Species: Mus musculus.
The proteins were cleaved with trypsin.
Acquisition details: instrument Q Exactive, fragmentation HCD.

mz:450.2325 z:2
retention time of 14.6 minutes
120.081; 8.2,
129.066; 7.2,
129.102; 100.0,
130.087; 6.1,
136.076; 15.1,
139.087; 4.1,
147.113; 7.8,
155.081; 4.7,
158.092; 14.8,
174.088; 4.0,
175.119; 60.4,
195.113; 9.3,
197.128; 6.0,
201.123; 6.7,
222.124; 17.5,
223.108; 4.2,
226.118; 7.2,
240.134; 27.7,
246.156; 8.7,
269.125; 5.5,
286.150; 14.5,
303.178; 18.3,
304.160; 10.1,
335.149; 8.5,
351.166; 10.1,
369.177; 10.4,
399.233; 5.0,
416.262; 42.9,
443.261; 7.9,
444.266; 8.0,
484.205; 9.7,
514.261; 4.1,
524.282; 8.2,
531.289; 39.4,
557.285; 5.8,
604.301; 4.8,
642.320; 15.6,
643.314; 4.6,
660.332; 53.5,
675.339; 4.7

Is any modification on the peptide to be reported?
Yes. Mods: cyclisation to pyroglutamate on the N-terminus.

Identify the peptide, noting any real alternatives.
1. [Gln->pyro-Glu]-QKEDLQR | 99%

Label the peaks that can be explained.
175.119: y1, 303.178: y2, 416.262: y3, 531.289: y4, 660.332: y5, 240.134: b2, 369.177: b3, 484.205: b4, 158.092: y1-NH3, 286.150: y2-NH3, 399.233: y3-NH3, 514.261: y4-NH3, 642.320: y5-H2O, 222.124: b2-H2O, 223.108: b2-NH3, 351.166: b3-H2O

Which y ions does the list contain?
y1, y2, y3, y4 and y5.

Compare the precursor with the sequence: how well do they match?
By calculation the m/z is 450.2327, which means an error of -0.4 ppm.

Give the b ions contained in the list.
b2, b3 and b4.

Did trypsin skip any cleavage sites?
1 skipped, after K2.